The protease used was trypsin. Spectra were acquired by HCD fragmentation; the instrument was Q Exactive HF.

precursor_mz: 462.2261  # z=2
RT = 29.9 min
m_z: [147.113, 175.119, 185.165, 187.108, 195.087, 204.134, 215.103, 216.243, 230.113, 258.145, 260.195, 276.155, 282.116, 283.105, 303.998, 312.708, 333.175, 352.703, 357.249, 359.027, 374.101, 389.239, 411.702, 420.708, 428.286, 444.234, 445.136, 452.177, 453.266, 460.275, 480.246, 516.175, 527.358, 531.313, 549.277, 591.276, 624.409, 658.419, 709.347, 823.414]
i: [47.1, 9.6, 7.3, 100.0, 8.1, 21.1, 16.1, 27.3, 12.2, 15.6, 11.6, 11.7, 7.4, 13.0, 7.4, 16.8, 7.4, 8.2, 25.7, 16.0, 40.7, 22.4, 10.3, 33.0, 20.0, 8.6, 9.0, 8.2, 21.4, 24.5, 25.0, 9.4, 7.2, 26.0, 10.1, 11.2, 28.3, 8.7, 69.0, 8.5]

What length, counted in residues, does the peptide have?
Number of residues: 8.

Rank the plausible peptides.
#1 DVTQFEGK (0.99)

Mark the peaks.
- a2, 187.11
- y6, 709.35
- y1, 147.11
- y4, 480.25
- y2, 204.13
- b2, 215.10
- b5, 591.28
- y3, 333.18